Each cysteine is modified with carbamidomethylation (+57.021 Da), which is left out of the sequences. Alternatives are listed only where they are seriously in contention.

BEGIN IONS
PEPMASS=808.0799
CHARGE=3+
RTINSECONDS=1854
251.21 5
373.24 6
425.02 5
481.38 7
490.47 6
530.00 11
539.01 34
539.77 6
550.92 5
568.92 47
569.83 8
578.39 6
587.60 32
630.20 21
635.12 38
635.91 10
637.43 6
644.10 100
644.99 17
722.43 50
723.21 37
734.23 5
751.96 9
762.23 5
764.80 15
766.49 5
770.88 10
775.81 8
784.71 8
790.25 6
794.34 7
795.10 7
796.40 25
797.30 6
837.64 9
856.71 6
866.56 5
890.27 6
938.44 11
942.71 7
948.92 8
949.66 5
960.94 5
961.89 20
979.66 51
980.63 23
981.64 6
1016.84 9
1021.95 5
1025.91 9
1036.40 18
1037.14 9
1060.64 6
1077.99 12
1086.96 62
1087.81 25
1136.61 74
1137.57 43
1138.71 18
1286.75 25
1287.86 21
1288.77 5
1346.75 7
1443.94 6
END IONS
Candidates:
* LHTAGRDDLPPIPTTATYEPEK (99%)
Modified residues: none; Calculated mass: 2421.2176 Da; Precursor error: +0.1 ppm; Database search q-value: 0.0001; Protein's organism: Trypanosoma brucei; Precursor neutral mass: 2421.218 Da
Fragment annotation: 373.24: y3, 766.49: y6, 837.64: y7, 938.44: y8, 1136.61: y10, 568.92: y10^2, 1346.75: y12, 1443.94: y13, 722.43: y13^2, 1036.40: y19^2, 1086.96: y20^2, 251.21: b2, 866.56: b8, 979.66: b9, 490.47: b9^2, 539.01: b10^2, 587.60: b11^2, 1286.75: b12, 644.10: b12^2, 960.94: b18^2, 1025.91: b19^2, 578.39: b11-H2O^2, 1016.84: b19-H2O^2, 770.88: y21^3 or y14-NH3^2, 1077.99: y20-H2O^2 or y20-NH3^2, 980.63: b9 M+1, 1137.57: y10 M+1, 1287.86: b12 M+1

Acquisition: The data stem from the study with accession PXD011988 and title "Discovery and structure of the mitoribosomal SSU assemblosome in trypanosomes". This sample is of Trypanosoma brucei brucei TREU927 origin. Conditions of this sample: strain: TREU927; material: affinity-purified mitoribosomal small subunit assembly intermediate. The digestion used trypsin. Analysis was carried out on LTQ Orbitrap Elite. The fragment scans are low resolution (about ±0.5 m/z).